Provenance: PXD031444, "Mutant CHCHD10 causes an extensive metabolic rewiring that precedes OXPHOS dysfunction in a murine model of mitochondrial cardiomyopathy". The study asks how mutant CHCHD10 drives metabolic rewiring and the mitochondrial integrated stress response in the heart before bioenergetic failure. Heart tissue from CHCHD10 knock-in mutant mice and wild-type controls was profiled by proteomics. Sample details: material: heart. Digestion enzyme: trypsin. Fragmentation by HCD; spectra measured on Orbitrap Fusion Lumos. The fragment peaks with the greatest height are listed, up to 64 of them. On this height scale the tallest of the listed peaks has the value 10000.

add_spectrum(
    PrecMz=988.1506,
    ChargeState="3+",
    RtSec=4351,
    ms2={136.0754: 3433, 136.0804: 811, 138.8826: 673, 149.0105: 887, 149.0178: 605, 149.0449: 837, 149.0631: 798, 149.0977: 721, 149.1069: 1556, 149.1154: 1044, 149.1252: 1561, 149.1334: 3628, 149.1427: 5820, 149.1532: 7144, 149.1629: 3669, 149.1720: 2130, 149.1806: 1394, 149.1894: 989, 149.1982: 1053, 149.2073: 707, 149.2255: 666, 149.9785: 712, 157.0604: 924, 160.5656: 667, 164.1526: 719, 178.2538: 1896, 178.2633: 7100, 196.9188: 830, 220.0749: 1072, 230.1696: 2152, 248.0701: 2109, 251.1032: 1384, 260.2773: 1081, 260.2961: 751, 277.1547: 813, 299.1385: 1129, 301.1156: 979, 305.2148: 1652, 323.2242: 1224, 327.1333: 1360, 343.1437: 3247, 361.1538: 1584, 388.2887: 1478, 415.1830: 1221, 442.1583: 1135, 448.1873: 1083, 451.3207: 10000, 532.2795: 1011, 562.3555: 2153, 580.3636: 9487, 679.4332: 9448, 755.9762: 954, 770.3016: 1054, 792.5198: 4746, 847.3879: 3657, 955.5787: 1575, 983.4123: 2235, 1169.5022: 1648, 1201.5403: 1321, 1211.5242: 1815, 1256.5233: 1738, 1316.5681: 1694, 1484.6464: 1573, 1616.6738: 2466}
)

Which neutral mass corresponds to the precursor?
In daltons, 2961.430, from (m/z − 1.00728) × 3.

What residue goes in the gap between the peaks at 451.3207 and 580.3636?
A residue mass of 129.0426, that of glutamate (E), matches the observed gap of 129.0429.

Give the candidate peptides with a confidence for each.
C(cam)SLSWGRPQEDGGADIDYYIVEK(tmtpro) - secure

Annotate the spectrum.
451.3207,y1
580.3636,y2
679.4332,y3
792.5198,y4
955.5787,y5
248.0701,b2
361.1538,b3
448.1873,b4
847.3879,b7
1201.5403,b10
1316.5681,b11
1616.6738,b15
562.3555,y2-H2O
343.1437,b3-H2O
220.0749,a2
277.1547,int YI
299.1385,int YY-CO
301.1156,int DGGA
327.1333,int YY
415.1830,int ADID
442.1583,int DYY
136.0754,imm Y
305.2148,whole tag

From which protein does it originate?
Titin (Ttn, A2ASS6), residues 27689 to 27711.